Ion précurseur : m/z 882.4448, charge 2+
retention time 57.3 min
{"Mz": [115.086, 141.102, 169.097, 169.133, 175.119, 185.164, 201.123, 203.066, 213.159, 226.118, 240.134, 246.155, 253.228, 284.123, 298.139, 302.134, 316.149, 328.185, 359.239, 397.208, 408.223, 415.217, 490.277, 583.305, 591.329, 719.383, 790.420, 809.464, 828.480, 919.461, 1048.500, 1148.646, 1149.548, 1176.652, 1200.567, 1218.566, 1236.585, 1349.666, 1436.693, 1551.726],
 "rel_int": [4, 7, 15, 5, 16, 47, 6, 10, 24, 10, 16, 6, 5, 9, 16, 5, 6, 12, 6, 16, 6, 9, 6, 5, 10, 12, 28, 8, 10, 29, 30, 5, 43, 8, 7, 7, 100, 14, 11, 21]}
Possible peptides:
  LVDSLSTEEAQTMLAR: 0.99
Mods: none | Molecular formula: C73H126N20O28S | Calculated monoisotopic mass: 1762.8771 Da | Error: -1.2 ppm | Intensity explained: 82% | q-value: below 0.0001 | Precursor neutral mass: 1762.875 Da | Order not fixed by the main ion series: L1-V2
Assigned peaks: 1236.585 is y11, 185.164 is a2, 1149.548 is y10, 1048.500 is y9, 919.461 is y8, 790.420 is y7, 213.159 is b2, 1551.726 is y14, 175.119 is y1, 298.139 is internal DSL-H2O, 397.208 is b4-H2O, 1349.666 is y12, 328.185 is b3, 719.383 is y6, 1436.693 is y13, 203.066 is internal DS, 591.329 is y5, 415.217 is b4, 284.123 is internal VDS-H2O, 1218.566 is y11-H2O, 316.149 is internal DSL, 490.277 is y4, 201.123 is internal SL, 359.239 is y3, 246.155 is y2, 302.134 is internal VDS

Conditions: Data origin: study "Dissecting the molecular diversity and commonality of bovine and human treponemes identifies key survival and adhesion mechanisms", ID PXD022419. Recorded for this sample: material: cell pellet. The proteins were cleaved with trypsin. For these measurements the instrument was Q Exactive.